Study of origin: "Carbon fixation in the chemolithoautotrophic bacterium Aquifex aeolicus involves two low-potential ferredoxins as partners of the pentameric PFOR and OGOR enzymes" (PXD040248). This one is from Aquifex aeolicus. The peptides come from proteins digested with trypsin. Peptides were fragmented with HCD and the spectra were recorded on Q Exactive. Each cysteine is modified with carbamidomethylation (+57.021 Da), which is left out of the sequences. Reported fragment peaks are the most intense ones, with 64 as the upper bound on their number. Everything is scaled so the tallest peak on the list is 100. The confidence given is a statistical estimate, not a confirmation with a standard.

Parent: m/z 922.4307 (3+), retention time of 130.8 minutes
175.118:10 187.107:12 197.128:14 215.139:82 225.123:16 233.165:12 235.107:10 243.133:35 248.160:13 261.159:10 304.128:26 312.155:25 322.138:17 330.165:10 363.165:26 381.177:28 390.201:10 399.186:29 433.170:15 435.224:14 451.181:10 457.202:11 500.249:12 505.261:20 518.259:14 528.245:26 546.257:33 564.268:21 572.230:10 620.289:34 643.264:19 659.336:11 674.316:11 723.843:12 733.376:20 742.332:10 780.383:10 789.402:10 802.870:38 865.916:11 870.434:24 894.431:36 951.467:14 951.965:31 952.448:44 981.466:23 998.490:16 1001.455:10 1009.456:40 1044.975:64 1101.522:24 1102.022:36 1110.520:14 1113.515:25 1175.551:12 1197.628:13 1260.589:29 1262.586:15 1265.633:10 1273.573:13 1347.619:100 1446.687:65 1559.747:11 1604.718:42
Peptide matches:
#1 EISSFIADN(deam)GGNIVSFDQHIDEQTK - 95%
Mods: deamidation on N9
Monoisotopic mass: 2764.2828 Da
Matched intensity: 66%
Cleavages seen: 18 of 24
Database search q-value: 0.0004
Observed mass: 2764.270 Da
Explained peaks:
- 248.16: y2 +TK
- 505.26: y4 +EQ
- 620.29: y5 +D
- 733.38: y6 +I
- 870.43: y7 +H
- 998.49: y8 +Q
- 1113.52: y9 +D
- 1260.59: y10 +F
- 1347.62: y11 +S
- 674.32: y11²⁺
- 1446.69: y12 +V
- 723.84: y12²⁺
- 780.38: y13²⁺ +I
- 865.92: y15²⁺ +GN
- 894.43: y16²⁺ +G
- 1009.46: y18²⁺ +DN(deam)
- 1044.98: y19²⁺ +A
- 1101.52: y20²⁺ +I
- 243.13: b2 +EI
- 330.17: b3 +S
- 564.27: b5 +SF
- 981.47: y8-NH3
- 225.12: b2-H2O
- 312.16: b3-H2O
- 399.19: b4-H2O
- 546.26: b5-H2O
- 659.34: b6-H2O
- 215.14: a2
- 187.11: internal VS
- 233.17: internal FI-CO
- 235.11: internal SF
- 261.16: internal FI
- 304.13: internal SSF-H2O
- 322.14: internal SSF
- 435.22: internal ISSF
- 1102.02: y20²⁺ isotope